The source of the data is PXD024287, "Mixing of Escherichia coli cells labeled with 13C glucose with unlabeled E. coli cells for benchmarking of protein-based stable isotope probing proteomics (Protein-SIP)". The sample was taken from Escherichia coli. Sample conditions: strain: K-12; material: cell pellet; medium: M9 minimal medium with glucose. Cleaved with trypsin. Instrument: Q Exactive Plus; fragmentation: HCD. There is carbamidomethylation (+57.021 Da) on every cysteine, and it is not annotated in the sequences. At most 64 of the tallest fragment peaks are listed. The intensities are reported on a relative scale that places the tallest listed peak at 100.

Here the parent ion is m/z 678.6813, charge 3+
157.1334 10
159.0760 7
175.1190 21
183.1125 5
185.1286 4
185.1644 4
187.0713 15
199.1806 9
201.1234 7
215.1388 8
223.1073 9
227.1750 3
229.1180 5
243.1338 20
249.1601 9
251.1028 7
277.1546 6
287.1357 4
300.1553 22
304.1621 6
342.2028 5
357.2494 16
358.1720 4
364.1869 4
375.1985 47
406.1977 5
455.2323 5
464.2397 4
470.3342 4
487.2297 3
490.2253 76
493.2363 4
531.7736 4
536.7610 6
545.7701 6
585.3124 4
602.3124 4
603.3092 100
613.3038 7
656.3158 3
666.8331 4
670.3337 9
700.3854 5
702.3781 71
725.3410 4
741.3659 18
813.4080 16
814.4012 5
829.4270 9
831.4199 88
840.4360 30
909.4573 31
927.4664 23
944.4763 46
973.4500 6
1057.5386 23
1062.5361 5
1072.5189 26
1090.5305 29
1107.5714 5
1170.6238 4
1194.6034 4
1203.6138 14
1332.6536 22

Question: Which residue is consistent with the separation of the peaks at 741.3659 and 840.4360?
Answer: The observed gap, 99.0701, agrees with the residue mass of valine (V), 99.0684.

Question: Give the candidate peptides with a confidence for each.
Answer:
- ALYQHGAVSYLEVLDAER | 99%

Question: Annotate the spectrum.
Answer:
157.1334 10 a2
159.0760 7 internal DA-CO
175.1190 21 y1
183.1125 5 unknown
185.1286 4 b2
185.1644 4 unknown
187.0713 15 internal DA
199.1806 9 unknown
201.1234 7 internal EV-CO
215.1388 8 internal LE-CO
223.1073 9 internal SY-CO
227.1750 3 unknown
229.1180 5 internal EV
243.1338 20 internal LE
249.1601 9 internal LY-CO
251.1028 7 internal SY
277.1546 6 internal LY
287.1357 4 y2-NH3
300.1553 22 internal LDA
304.1621 6 y2
342.2028 5 internal LEV
357.2494 16 unknown
358.1720 4 y3-NH3
364.1869 4 internal SYL
375.1985 47 y3
406.1977 5 internal YLE
455.2323 5 b9-H2O²⁺
464.2397 4 b9²⁺
470.3342 4 unknown
487.2297 3 unknown
490.2253 76 y4
493.2363 4 unknown
531.7736 4 unknown
536.7610 6 b10-H2O²⁺
545.7701 6 b10²⁺
585.3124 4 a5
602.3124 4 b11²⁺
603.3092 100 y5
613.3038 7 b5
656.3158 3 unknown
666.8331 4 b12²⁺
670.3337 9 b6
700.3854 5 unknown
702.3781 71 y6
725.3410 4 unknown
741.3659 18 b7
813.4080 16 y7-H2O
814.4012 5 y7-NH3
829.4270 9 unknown
831.4199 88 y7
840.4360 30 b8
909.4573 31 b9-H2O
927.4664 23 b9
944.4763 46 unknown
973.4500 6 unknown
1057.5386 23 unknown
1062.5361 5 a10
1072.5189 26 b10-H2O
1090.5305 29 b10
1107.5714 5 y9
1170.6238 4 unknown
1194.6034 4 y10
1203.6138 14 b11
1332.6536 22 b12

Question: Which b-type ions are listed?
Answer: b2, b5, b6, b7, b8, b9, b10, b11 and b12.

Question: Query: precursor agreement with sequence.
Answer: The theoretical m/z is 678.6812, which gives an error of +0.1 ppm.

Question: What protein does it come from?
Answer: Cation efflux system protein CusC (cusC, Q8XBY3), residues 410 to 427.